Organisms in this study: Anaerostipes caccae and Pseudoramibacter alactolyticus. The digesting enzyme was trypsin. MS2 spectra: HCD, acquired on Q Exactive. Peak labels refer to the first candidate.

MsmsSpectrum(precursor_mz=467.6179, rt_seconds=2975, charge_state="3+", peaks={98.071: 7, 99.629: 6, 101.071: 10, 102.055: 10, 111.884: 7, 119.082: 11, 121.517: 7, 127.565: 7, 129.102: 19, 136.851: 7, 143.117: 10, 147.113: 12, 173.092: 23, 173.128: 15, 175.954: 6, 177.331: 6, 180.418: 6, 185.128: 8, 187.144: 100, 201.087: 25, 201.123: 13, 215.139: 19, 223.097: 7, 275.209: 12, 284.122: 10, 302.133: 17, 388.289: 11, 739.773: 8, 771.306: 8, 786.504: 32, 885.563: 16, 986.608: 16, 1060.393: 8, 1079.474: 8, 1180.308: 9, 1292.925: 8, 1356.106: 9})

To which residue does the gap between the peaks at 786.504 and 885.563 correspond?
The match is valine (V): gap 99.059, residue mass 99.068.

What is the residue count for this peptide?
The peptide has 13 residues.

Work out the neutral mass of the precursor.
1399.832 Da, from (m/z − 1.00728) × 3.

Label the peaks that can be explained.
147.113 y1 +K, 275.209 y2 +K, 388.289 y3 +L, 786.504 y7, 885.563 y8 +V, 986.608 y9 +T, 215.139 b2 +TL, 129.102 y1-H2O, 187.144 a2, 173.092 internal AE-CO, 173.128 internal TV-CO, 185.128 internal LA, 201.087 internal AE, 201.123 internal TV, 284.122 internal AET-H2O, 302.133 internal AET, 102.055 immonium E

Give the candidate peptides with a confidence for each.
TLAETVGDLLLKK [99%]

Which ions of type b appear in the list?
b2.

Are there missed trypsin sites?
1 missed, following K12.